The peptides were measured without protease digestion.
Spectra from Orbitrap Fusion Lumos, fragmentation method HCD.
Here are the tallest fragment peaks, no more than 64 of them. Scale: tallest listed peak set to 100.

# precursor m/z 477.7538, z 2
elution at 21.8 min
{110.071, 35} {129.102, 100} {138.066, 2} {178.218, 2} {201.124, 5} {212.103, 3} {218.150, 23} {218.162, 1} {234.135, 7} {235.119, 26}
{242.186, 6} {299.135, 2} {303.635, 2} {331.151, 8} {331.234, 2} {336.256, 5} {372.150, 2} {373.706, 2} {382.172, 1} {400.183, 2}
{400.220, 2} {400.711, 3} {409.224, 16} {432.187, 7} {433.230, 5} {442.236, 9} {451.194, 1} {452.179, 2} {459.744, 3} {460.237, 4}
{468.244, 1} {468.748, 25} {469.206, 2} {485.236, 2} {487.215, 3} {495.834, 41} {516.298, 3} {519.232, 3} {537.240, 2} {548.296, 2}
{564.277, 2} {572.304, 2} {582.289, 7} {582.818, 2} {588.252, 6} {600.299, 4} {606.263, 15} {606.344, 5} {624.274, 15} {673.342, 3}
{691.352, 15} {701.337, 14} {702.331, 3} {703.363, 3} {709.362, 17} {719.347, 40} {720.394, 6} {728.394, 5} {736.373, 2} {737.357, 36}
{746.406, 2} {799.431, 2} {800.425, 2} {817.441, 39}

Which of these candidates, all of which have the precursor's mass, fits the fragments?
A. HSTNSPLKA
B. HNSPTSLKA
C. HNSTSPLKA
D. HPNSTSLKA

Answer: D
How many b and y ions match? 7 for A, 8 for B, 7 for C and 11 for D.

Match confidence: confident, 99%
Peak annotations:
m/z 218.150: y_2 +KA
m/z 331.234: y_3 +L
m/z 606.344: y_6 +STS
m/z 720.394: y_7 +N
m/z 817.441: y_8 +P
m/z 409.224: y_8++
m/z 235.119: b_2 +HP
m/z 537.240: b_5 +NST
m/z 624.274: b_6 +S
m/z 737.357: b_7 +L
m/z 433.230: b_8++ +K
m/z 201.124: y_2-NH3
m/z 703.363: y_7-NH3
m/z 799.431: y_8-H2O
m/z 400.220: y_8-H2O++
m/z 400.711: y_8-NH3++
m/z 331.151: b_3-H2O
m/z 519.232: b_5-H2O
m/z 606.263: b_6-H2O
m/z 303.635: b_6-H2O++
m/z 719.347: b_7-H2O
m/z 709.362: a_7
m/z 468.748: prec-H2O++
m/z 212.103: int(PN)
m/z 242.186: int(LK)
m/z 299.135: int(PNS)
m/z 400.183: int(PNST)
m/z 487.215: int(PNSTS)
m/z 600.299: int(PNSTSL)
m/z 110.071: H immonium